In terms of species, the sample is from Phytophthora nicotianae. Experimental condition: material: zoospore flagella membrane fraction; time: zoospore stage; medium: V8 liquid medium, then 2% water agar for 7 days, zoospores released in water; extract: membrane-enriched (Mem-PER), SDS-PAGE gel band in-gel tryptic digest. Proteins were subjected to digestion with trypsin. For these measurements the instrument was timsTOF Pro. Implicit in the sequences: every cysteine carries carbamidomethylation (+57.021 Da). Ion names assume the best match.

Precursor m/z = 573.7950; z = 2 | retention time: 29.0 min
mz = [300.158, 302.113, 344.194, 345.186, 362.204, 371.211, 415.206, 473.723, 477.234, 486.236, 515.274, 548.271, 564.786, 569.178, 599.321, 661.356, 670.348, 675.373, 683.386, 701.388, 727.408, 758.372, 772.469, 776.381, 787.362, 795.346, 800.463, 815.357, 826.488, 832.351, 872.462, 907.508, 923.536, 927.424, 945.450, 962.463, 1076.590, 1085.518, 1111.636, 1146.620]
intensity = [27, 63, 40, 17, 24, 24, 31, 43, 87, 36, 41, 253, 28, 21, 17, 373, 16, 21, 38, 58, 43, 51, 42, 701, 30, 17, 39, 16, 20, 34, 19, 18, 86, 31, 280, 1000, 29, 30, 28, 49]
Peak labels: 362.20: y3 +QSK | 477.23: y4 +D | 548.27: y5 +A | 661.36: y6 +L | 776.38: y7 +D | 962.46: y8 +W | 371.21: b3 +AIW | 486.24: b4 +D | 599.32: b5 +L | 344.19: y3-H2O | 758.37: y7-H2O | 564.79: parent-H2O++ | 300.16: internal DLA | 302.11: internal WD
What it could be:
1. AIWDLADQSK (very strong)
Modifications: none; Elemental formula: C51H79N13O17; Monoisotopic mass: 1145.5717 Da; Mass error: +3.3 ppm; Intensity explained: 71%; Cleavages seen: 6 of 9; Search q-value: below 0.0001; Measured neutral mass: 1145.575 Da; Order not fixed by the main ion series: A1-I2, Q8-K10